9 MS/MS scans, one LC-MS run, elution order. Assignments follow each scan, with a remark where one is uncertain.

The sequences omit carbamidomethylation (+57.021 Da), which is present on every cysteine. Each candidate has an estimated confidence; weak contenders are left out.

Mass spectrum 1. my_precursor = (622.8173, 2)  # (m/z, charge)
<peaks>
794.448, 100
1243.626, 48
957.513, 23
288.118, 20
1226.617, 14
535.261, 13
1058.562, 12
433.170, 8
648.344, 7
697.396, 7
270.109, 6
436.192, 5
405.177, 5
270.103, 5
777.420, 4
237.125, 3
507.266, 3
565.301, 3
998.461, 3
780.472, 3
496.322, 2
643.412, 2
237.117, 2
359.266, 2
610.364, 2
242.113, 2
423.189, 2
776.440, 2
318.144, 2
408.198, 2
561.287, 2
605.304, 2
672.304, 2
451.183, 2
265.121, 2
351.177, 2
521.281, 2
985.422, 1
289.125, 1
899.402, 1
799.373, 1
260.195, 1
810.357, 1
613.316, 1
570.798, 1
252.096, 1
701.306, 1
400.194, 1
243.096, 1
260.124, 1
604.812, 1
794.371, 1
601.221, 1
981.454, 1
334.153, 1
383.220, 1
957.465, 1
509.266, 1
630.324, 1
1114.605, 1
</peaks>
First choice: DATYPSNHVLK, confident
PTMs: none
Intensity explained: 64%
Backbone bonds with an ion: 9 of 10
Source protein: P-type Ca(2+) transporter (Amuc_0218, B2UMB2)
Protein's organism: Akkermansia muciniphila
Peak annotations:
- 260.124: a3
- 260.195: y2
- 270.109: b3-H2O
- 288.118: b3
- 351.177: int NHV
- 359.266: y3
- 423.189: a4
- 433.170: b4-H2O
- 436.192: int PSNH
- 451.183: b4
- 496.322: y4
- 535.261: int PSNHV
- 565.301: y10++
- 610.364: y5
- 648.344: int PSNHVL
- 697.396: y6
- 776.440: y7-H2O
- 777.420: y7-NH3
- 794.448: y7
- 957.513: y8
- 1058.562: y9
Probable second peptide in the scan: EGNYHVQAVVK [z=2] - y6 643.412, y7 780.472, b8 899.402, b9 998.461

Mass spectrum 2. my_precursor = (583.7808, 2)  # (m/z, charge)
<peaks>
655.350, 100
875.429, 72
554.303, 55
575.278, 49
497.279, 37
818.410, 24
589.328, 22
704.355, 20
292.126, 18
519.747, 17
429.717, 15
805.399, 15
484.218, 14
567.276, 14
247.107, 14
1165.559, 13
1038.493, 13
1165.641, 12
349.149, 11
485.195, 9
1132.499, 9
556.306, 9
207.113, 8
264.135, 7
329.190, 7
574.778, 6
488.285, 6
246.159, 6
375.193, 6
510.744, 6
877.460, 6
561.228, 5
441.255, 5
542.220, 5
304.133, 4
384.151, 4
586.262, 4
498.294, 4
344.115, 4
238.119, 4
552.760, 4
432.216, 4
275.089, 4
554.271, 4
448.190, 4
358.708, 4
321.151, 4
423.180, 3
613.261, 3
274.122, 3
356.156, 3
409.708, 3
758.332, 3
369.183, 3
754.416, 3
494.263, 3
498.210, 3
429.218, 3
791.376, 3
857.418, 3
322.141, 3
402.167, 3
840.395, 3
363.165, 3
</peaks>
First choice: GAYGYTGPAGPR, confident
PTMs: none
Intensity explained: 53%
Backbone bonds with an ion: 7 of 11
Source protein: Squalene-hopene cyclase-like protein (Amuc_1987, B2UNT2)
Protein's organism: Akkermansia muciniphila
Peak annotations:
- 264.135: a3
- 292.126: b3
- 321.151: a4
- 329.190: y3
- 349.149: b4
- 384.151: int YGY
- 409.708: y8++
- 429.218: y9-H2O++
- 497.279: y5
- 510.744: y10-H2O++
- 519.747: y10++
- 554.303: y6
- 574.778: parent-H2O++
- 613.261: b6
- 655.350: y7
- 818.410: y8
- 857.418: y9-H2O
- 875.429: y9
- 1038.493: y10

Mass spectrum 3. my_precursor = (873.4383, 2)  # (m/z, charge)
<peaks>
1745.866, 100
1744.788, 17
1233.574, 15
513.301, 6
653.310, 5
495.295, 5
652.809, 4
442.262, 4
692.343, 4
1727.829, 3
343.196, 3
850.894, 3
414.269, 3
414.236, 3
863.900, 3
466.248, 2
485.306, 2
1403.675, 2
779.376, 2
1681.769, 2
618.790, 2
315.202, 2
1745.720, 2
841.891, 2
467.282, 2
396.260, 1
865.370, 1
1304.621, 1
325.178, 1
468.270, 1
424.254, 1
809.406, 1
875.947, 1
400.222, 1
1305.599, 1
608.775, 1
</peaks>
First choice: AGTLVAPNGWSPEHGPR, fairly confident
PTMs: none
Intensity explained: 78%
Backbone bonds with an ion: 7 of 16
Source protein: Glycosyl hydrolase (Amuc_1120, B2UR61)
Protein's organism: Akkermansia muciniphila
Peak annotations:
- 315.202: a4
- 343.196: b4
- 414.269: a5
- 424.254: b5-H2O
- 442.262: b5
- 466.248: y4
- 485.306: a6
- 495.295: b6-H2O
- 513.301: b6
- 608.775: y11-NH3++
- 652.809: y12++
- 653.310: y12++ isotope
- 692.343: y6
- 779.376: y7
- 809.406: y15++
- 1233.574: y11
- 1304.621: y12
- 1403.675: y13
- 1745.866: parent

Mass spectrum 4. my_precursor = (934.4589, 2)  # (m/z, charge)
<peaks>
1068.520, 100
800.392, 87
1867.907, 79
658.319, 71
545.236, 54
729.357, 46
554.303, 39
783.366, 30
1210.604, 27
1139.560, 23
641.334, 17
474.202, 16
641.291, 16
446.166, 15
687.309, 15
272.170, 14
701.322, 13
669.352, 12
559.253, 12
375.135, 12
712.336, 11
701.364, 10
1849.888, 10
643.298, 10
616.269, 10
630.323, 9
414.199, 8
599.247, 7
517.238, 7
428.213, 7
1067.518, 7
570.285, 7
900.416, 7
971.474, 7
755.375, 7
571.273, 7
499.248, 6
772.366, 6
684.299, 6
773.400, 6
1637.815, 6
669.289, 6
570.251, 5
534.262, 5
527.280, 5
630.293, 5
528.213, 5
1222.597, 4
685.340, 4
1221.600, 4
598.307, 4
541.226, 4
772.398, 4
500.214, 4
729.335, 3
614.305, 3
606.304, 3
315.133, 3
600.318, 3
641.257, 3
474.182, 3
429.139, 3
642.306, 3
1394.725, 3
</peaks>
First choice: VMNEAIAAPAQMSPNAPR, confident
PTMs: none
Intensity explained: 77%
Backbone bonds with an ion: 11 of 17
Source protein: Polyribonucleotide nucleotidyltransferase (pnp, B2UNA9)
Protein's organism: Akkermansia muciniphila
Peak annotations:
- 272.170: y2
- 375.135: int MNE
- 428.213: int NEAI
- 446.166: int MNEA
- 474.202: b4
- 517.238: a5
- 528.213: b5-NH3
- 545.236: b5
- 554.303: y5
- 570.285: y11++
- 630.323: a6
- 641.291: b6-NH3
- 641.334: y6
- 658.319: b6
- 701.364: a7
- 712.336: b7-NH3
- 729.357: b7
- 772.366: y7
- 772.398: a8
- 783.366: b8-NH3
- 800.392: b8
- 971.474: y9
- 1068.520: y10
- 1139.560: y11
- 1210.604: y12
- 1394.725: y14
- 1637.815: y16
- 1867.907: parent

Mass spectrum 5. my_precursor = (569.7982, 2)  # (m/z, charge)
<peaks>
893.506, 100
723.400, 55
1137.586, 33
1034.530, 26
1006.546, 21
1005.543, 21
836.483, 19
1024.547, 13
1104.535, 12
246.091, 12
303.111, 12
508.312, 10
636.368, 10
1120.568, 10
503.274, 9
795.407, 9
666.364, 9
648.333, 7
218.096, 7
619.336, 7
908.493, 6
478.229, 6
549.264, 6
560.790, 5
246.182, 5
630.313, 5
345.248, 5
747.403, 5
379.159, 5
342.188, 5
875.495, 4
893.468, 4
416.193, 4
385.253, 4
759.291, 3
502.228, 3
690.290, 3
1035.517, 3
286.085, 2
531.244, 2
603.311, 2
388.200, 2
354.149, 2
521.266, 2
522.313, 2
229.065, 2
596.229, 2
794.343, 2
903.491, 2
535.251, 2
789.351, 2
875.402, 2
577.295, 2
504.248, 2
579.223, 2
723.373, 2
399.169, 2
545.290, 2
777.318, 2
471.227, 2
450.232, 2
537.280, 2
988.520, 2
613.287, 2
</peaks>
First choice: NMGLSQYVVK, confident
PTMs: none
Intensity explained: 59%
Backbone bonds with an ion: 8 of 9
Source protein: Succinate--CoA ligase [ADP-forming] subunit beta (sucC, B2UMH5)
Protein's organism: Akkermansia muciniphila
Peak annotations:
- 218.096: a2
- 229.065: b2-NH3
- 246.091: b2
- 246.182: y2
- 286.085: b3-NH3
- 303.111: b3
- 345.248: y3
- 379.159: int SQY
- 388.200: a4
- 399.169: b4-NH3
- 416.193: b4
- 478.229: int SQYV
- 508.312: y4
- 560.790: parent-H2O++
- 619.336: y5-NH3
- 636.368: y5
- 723.400: y6
- 777.318: b7-NH3
- 794.343: b7
- 836.483: y7
- 875.402: b8-H2O
- 875.495: y8-H2O
- 893.506: y8
- 1006.546: y9-H2O
- 1024.547: y9

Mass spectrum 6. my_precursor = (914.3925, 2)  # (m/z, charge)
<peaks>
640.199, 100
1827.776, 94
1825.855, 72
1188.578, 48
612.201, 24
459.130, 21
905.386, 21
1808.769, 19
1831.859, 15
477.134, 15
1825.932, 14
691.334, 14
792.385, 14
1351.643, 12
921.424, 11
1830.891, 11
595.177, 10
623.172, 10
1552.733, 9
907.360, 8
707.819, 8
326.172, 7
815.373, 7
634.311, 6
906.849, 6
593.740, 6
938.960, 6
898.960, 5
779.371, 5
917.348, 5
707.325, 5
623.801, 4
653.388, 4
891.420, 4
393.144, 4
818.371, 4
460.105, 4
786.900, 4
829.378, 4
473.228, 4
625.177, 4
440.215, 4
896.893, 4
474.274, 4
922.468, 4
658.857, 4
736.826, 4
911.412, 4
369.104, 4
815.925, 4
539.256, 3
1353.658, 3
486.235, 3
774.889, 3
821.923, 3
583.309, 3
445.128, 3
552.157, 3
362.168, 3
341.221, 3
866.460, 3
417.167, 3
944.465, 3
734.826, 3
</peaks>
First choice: DCSNYPGLETGCWLR, confident
PTMs: only the fixed ones
Intensity explained: 54%
Backbone bonds with an ion: 8 of 14
Source protein: Cobyric acid synthase (cobQ, B2UM57)
Protein's organism: Akkermansia muciniphila
Peak annotations:
- 459.130: b4-H2O
- 460.105: b4-NH3
- 474.274: y3
- 477.134: b4
- 623.172: b5-NH3
- 634.311: y4
- 640.199: b5
- 691.334: y5
- 792.385: y6
- 905.386: parent-H2O++
- 907.360: b8
- 921.424: y7
- 1188.578: y10
- 1351.643: y11
- 1552.733: y13
- 1827.776: parent

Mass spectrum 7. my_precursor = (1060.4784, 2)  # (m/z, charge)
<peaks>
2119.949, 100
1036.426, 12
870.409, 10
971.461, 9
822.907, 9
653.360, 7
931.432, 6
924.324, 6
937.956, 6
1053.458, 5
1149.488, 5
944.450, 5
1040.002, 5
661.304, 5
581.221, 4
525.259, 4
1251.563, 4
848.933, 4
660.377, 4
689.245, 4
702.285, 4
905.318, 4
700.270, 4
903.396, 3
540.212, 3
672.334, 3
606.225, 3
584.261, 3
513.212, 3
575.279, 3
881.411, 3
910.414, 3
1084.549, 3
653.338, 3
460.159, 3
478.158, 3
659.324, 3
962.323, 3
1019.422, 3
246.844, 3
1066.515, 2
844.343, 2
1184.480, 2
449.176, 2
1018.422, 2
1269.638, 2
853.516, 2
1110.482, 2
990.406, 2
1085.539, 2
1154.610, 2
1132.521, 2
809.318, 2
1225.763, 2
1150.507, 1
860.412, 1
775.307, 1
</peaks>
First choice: MDTEPDFSIITPSYNYAR, tentative
Peak annotations:
- 689.245: b6
- 870.409: y7
- 971.461: y8
- 1018.422: b9-H2O
- 1019.422: b9-H2O isotope
- 1036.426: b9
- 1084.549: y9

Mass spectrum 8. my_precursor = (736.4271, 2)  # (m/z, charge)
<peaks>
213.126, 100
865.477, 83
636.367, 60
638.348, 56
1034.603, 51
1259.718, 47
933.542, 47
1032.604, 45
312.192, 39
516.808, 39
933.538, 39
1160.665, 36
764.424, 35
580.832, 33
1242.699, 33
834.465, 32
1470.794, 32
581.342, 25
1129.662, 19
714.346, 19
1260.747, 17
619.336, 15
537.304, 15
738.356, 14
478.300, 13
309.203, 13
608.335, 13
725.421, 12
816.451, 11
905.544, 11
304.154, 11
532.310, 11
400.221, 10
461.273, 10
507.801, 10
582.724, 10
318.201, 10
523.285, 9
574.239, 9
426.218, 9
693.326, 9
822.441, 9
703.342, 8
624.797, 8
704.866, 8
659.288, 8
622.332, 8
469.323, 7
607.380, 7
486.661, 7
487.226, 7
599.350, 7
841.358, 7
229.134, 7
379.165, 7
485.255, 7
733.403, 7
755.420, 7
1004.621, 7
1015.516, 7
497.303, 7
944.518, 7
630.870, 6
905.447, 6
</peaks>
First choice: LTPQVYLLDPKGK, fairly confident
PTMs: none
Intensity explained: 20%
Backbone bonds with an ion: 3 of 12
Source protein: Thioredoxin domain-containing protein (CXU22_07555, A0A2N8HCH7)
Protein's organism: Akkermansia muciniphila
Peak annotations:
- 312.192: b3
- 507.801: y9-H2O++
- 516.808: y9++
- 580.832: y10++
- 933.542: y8
- 1032.604: y9
- 1160.665: y10

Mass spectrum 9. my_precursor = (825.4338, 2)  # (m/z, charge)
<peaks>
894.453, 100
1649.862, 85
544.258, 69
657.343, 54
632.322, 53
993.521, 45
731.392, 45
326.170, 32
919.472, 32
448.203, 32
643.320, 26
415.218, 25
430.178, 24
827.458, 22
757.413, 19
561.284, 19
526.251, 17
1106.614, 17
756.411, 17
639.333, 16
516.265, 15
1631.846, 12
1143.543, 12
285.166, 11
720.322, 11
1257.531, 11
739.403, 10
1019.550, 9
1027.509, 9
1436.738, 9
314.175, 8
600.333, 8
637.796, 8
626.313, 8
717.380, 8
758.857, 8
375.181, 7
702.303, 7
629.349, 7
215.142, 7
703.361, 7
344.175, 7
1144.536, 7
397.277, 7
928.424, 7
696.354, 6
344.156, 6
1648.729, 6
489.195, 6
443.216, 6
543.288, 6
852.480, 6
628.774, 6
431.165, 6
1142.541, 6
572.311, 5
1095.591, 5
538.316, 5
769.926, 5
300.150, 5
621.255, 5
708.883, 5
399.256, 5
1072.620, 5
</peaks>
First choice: ITEAELVYVALGEDK, confident
PTMs: none
Intensity explained: 63%
Backbone bonds with an ion: 8 of 14
Source protein: Thioesterase superfamily protein (Amuc_0775, B2UQ75)
Protein's organism: Akkermansia muciniphila
Peak annotations:
- 326.170: b3-H2O
- 415.218: b4
- 448.203: y4
- 516.265: a5
- 526.251: b5-H2O
- 544.258: b5
- 561.284: y5
- 629.349: a6
- 632.322: y6
- 639.333: b6-H2O
- 657.343: b6
- 731.392: y7
- 756.411: b7
- 894.453: y8
- 919.472: b8
- 993.521: y9
- 1106.614: y10
- 1649.862: parent

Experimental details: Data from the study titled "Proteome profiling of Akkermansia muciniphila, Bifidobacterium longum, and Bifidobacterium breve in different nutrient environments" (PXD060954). Sample organism: Akkermansia muciniphila ATCC BAA-835. Experimental condition: strain: ATCC BAA-835; treatment: monoculture; medium: BHI base medium; material: cell pellet; time: 24 h. Proteolysis: trypsin. What were the spectra measured on? timsTOF Pro.